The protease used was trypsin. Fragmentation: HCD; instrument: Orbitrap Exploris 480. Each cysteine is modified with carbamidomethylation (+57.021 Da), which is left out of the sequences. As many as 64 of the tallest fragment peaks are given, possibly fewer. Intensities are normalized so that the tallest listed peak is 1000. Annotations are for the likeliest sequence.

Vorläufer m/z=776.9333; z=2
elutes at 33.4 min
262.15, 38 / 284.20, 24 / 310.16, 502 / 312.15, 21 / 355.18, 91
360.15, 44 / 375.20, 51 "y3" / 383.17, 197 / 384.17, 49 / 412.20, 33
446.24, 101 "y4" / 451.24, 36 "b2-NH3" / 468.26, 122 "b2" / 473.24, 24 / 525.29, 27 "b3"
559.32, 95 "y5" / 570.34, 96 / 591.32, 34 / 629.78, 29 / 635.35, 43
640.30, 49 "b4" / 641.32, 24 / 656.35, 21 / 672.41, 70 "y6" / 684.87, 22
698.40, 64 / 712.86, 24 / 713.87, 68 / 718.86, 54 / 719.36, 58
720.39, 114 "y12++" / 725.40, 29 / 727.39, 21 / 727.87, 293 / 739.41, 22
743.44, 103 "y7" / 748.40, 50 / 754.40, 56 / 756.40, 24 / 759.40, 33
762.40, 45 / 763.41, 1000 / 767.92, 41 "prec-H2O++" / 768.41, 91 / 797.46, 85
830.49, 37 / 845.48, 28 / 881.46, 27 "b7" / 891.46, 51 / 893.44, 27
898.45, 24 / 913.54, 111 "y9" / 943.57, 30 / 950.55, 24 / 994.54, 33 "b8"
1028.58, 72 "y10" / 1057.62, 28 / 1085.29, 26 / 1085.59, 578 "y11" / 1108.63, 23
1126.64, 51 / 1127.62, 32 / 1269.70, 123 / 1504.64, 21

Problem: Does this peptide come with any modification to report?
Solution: Yes, record biotinylation on K2.

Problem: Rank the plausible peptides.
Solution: LK[+226.0776]GDGLALLAEAR - 0.90

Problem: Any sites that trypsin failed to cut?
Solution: Missed sites: 0.

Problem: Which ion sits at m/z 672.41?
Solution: The peak at m/z 672.41 belongs to y6, i.e. the last 6 residues (LLAEAR), charge 1+.

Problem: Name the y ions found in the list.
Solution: y3, y4, y5, y6, y7, y9, y10, y11 and y12.